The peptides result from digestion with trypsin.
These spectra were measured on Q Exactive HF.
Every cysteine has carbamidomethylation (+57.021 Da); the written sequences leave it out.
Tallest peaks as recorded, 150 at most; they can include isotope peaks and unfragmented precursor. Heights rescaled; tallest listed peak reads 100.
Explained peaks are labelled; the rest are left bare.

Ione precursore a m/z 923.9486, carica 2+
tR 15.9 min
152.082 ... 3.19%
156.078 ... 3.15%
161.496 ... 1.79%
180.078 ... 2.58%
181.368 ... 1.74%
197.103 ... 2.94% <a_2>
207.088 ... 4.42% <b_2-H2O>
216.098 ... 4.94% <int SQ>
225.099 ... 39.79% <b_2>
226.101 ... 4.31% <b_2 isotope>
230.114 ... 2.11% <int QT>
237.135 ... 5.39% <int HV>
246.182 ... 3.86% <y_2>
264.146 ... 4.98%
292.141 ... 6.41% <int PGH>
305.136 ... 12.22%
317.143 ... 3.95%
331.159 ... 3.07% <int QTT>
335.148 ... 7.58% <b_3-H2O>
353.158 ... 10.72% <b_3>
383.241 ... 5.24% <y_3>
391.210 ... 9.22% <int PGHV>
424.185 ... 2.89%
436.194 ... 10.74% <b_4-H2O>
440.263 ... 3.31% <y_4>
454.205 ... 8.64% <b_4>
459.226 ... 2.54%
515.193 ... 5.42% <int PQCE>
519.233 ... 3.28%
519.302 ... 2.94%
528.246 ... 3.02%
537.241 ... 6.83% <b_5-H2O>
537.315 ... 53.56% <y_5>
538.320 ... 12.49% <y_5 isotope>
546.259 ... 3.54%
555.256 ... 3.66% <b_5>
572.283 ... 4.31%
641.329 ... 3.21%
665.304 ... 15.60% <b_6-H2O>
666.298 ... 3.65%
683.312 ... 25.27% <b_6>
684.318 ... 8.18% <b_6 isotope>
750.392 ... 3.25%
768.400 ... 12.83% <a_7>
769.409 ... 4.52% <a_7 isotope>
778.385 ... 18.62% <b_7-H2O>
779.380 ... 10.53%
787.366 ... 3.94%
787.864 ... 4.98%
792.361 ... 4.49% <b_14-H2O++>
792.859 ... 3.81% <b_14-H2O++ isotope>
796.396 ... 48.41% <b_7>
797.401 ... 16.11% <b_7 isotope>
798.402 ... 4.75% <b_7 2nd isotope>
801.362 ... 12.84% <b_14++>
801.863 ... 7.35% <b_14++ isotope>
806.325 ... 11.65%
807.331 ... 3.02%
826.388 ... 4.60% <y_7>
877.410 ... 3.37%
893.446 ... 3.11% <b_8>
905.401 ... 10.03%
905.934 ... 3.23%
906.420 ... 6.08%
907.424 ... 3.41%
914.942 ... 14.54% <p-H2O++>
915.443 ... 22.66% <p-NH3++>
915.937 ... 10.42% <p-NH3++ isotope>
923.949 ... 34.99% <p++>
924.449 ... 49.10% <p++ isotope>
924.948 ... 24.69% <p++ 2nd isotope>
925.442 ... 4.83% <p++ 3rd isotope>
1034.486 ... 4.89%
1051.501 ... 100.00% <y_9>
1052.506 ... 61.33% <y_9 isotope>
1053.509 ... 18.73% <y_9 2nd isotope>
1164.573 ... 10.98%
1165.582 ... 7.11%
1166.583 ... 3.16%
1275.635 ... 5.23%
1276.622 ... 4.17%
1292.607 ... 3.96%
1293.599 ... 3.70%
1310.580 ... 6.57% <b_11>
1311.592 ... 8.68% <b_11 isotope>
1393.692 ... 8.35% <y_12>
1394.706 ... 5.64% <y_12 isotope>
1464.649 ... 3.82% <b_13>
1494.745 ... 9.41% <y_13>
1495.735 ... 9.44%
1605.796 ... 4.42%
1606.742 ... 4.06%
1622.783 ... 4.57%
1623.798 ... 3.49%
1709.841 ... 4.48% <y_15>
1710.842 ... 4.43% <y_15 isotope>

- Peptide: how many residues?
  Residues: 16.

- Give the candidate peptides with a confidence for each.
  HSQTTQIPQCEPGHVK (99%)

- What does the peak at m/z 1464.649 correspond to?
  m/z 1464.649 is b_13: the first 13 residues (HSQTTQIPQCEPG), charge 1+.

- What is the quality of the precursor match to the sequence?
  Calculated m/z 923.9469 implies an error of +1.9 ppm.